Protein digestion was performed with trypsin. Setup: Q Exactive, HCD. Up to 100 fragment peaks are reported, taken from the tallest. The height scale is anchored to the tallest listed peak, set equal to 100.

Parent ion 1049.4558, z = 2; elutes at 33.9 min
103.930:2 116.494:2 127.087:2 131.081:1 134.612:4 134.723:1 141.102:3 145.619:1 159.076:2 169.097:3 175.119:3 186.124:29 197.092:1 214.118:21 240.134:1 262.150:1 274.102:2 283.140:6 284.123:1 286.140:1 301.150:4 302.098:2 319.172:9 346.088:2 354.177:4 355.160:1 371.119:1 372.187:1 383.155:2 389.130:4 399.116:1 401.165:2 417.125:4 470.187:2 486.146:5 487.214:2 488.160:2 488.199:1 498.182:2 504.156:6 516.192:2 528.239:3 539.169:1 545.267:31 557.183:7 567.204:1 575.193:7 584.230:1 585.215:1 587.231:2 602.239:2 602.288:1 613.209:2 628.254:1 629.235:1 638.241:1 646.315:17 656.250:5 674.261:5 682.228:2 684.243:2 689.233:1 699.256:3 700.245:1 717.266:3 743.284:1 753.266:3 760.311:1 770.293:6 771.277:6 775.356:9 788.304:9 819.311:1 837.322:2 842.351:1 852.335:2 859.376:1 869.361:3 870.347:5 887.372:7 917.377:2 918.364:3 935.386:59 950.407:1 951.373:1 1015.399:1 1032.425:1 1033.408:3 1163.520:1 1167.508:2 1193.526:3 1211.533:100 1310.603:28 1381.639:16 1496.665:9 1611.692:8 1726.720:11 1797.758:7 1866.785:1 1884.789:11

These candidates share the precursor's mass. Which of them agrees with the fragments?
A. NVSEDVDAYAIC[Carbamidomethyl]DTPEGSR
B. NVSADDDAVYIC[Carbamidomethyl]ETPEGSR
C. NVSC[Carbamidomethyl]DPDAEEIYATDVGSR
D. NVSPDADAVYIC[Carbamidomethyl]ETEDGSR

B = NVSADDDAVYIC[Carbamidomethyl]ETPEGSR. b and y ions matched in the spectrum: 9 for A, 24 for B, 8 for C and 7 for D.

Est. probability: 99%
Interpreted peaks: 175.119 is y1 +R; 262.150 is y2 +S; 319.172 is y3 +G; 545.267 is y5 +PE; 646.315 is y6 +T; 775.356 is y7 +E; 935.386 is y8 +C[Carbamidomethyl]; 1211.533 is y10 +YI; 1310.603 is y11 +V; 1381.639 is y12 +A; 1496.665 is y13 +D; 1611.692 is y14 +D; 1726.720 is y15 +D; 1797.758 is y16 +A; 1884.789 is y17 +S; 214.118 is b2 +NV; 301.150 is b3 +S; 372.187 is b4 +A; 487.214 is b5 +D; 602.239 is b6 +D; 717.266 is b7 +D; 788.304 is b8 +A; 887.372 is b9 +V; 1163.520 is b11 +YI; 528.239 is y5-NH3; 917.377 is y8-H2O; 918.364 is y8-NH3; 1193.526 is y10-H2O; 1866.785 is y17-H2O; 197.092 is b2-NH3; 283.140 is b3-H2O; 284.123 is b3-NH3; 354.177 is b4-H2O; 355.160 is b4-NH3; 470.187 is b5-NH3; 584.230 is b6-H2O; 585.215 is b6-NH3; 699.256 is b7-H2O; 700.245 is b7-NH3; 770.293 is b8-H2O; 771.277 is b8-NH3; 869.361 is b9-H2O; 870.347 is b9-NH3; 1032.425 is b10-H2O; 1033.408 is b10-NH3; 186.124 is a2; 760.311 is a8; 859.376 is a9; 131.081 is SA-CO internal; 159.076 is SA internal; 274.102 is SAD internal; 286.140 is DAV internal; 302.098 is ADD internal; 346.088 is DDD internal; 389.130 is SADD internal; 401.165 is DDAV internal; 417.125 is ADDD internal